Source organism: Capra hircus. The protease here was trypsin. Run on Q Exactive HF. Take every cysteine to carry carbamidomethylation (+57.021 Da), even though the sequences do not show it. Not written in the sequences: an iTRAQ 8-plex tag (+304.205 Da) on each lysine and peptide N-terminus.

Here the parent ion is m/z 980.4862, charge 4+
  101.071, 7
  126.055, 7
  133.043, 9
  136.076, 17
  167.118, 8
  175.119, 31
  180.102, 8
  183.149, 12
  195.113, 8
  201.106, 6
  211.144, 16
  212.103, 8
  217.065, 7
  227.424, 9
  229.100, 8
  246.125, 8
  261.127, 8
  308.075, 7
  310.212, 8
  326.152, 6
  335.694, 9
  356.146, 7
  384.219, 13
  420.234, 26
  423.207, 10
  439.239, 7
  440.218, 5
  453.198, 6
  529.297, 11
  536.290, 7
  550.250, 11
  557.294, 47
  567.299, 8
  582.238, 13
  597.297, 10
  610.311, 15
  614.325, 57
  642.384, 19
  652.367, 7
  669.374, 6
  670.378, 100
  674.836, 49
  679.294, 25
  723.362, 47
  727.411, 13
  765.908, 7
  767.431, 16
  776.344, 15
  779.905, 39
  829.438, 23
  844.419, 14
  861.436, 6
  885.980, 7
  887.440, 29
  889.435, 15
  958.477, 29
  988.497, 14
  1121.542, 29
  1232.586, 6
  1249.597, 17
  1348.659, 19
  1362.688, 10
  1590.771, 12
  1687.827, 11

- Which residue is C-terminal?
  It is arginine (R).

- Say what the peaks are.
  175.119  y1
614.325  y5
727.411  y6
887.440  y7
958.477  y8
1121.542  y9
1249.597  y10
1362.688  y11
1590.771  y13
1687.827  y14
844.419  y14++
420.234  b1
557.294  b2
670.378  b3
335.694  b3++
767.431  b4
384.219  b4++
610.311  b8++
1348.659  b9
674.836  b9++
723.362  b10++
779.905  b11++
829.438  b12++
885.980  b13++
597.297  y5-NH3
1232.586  y10-NH3
652.367  b3-H2O
529.297  a2
642.384  a3
167.118  int(PP-CO)
183.149  int(LP-CO)
195.113  int(PP)
201.106  int(PM-CO)
211.144  int(LP)
212.103  int(PN)
229.100  int(PM)
261.127  int(LM[Oxidation])
308.075  int(M[Oxidation]C)
310.212  int(PLV)
326.152  int(PPM)
356.146  int(PEE)
423.207  int(PPPM)
439.239  int(PPMI)
453.198  int(PPEE)
536.290  int(PPPMI)
550.250  int(PPPEE)
582.238  int(PPEEE)
679.294  int(PPPEEE)
101.071  imm. Q
133.043  imm. C(cam)
136.076  imm. Y

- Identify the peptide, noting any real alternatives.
  DHLPPPEEEPLVLM[Oxidation]CGPPPMIQYACLPNLDR
Confidence: confident, 99%
Not ruled out: none close

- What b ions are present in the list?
  b1, b2, b3, b4, b8, b9, b10, b11, b12 and b13.

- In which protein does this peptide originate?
  NADH-cytochrome b5 reductase (LOC102173645, A0A452E0L8), residues 263 to 293.